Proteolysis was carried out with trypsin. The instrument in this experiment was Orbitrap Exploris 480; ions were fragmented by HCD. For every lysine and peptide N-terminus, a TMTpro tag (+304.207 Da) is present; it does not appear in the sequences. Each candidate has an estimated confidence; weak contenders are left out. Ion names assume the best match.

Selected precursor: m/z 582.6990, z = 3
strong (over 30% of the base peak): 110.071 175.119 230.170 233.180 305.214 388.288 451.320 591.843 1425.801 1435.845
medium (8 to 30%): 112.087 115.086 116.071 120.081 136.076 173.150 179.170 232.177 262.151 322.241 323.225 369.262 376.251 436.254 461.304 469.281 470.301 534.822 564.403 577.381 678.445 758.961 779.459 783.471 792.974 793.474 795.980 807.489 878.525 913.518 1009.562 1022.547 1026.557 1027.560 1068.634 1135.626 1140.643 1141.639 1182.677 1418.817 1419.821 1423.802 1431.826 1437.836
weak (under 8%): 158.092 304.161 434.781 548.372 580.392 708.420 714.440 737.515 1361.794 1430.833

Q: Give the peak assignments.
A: 305.214 = tag ion, 369.262 = b1^2, 434.781 = b2^2, 451.320 = y1, 470.301 = b3^2, 534.822 = b4^2, 564.403 = y2, 591.843 = b5^2, 678.445 = y3, 737.515 = b1, 807.489 = y4, 878.525 = y5, 1009.562 = y6, 1068.634 = b4, 1182.677 = b5

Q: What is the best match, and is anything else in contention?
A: KMAENIK
P(correct): 99%

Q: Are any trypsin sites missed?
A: Total missed: 1 (after K1).